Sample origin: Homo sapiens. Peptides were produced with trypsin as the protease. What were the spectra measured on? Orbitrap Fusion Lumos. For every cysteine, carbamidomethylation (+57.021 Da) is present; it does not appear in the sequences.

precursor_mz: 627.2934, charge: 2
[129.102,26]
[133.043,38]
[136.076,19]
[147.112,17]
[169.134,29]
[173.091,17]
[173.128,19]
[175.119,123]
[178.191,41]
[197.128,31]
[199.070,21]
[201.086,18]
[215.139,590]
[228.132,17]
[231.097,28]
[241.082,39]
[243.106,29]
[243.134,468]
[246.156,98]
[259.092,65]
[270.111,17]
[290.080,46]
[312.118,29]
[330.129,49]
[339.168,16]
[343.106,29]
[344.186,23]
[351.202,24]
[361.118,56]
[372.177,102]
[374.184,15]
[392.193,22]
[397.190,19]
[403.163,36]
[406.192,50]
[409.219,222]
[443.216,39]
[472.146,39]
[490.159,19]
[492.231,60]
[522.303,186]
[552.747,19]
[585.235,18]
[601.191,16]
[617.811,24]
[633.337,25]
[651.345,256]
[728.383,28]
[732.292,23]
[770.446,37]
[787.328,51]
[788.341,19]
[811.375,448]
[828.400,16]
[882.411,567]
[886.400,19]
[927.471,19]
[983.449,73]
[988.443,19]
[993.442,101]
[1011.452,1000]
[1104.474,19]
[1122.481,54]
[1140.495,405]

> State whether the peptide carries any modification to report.
No, there is none to report.

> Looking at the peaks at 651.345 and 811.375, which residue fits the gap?
A gap of 160.030 fits cysteine (C) with carbamidomethylation, residue mass 160.031.

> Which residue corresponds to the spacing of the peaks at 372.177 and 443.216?
Difference 71.039, in line with alanine (A) (residue mass 71.037).

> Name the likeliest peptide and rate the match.
IEEACEIYAR, 0.99

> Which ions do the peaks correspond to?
{"133.04": "imm C(cam)", "136.08": "imm Y", "173.09": "internal EA-CO", "175.12": "y1", "201.09": "internal EA", "215.14": "a2", "231.10": "internal EE-CO", "241.08": "internal EE-H2O", "243.13": "b2", "246.16": "y2", "259.09": "internal EE", "290.08": "internal CE", "312.12": "internal EEA-H2O", "330.13": "internal EEA", "343.11": "internal EAC-H2O", "361.12": "internal EAC", "372.18": "b3", "392.19": "y3-NH3", "397.19": "y6-H2O++", "403.16": "internal CEI", "406.19": "y6++", "409.22": "y3", "443.22": "b4", "490.16": "internal EEAC", "522.30": "y4", "585.24": "b5-H2O", "633.34": "y5-H2O", "651.35": "y5", "732.29": "b6", "811.38": "y6", "882.41": "y7", "993.44": "y8-H2O", "1011.45": "y8", "1122.48": "y9-H2O", "1140.50": "y9"}

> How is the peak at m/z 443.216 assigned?
Peak at m/z 443.216, assigned b4: the first 4 residues (IEEA), charge 1+.

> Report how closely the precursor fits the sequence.
The computed m/z is 627.2952; the error is therefore -2.8 ppm.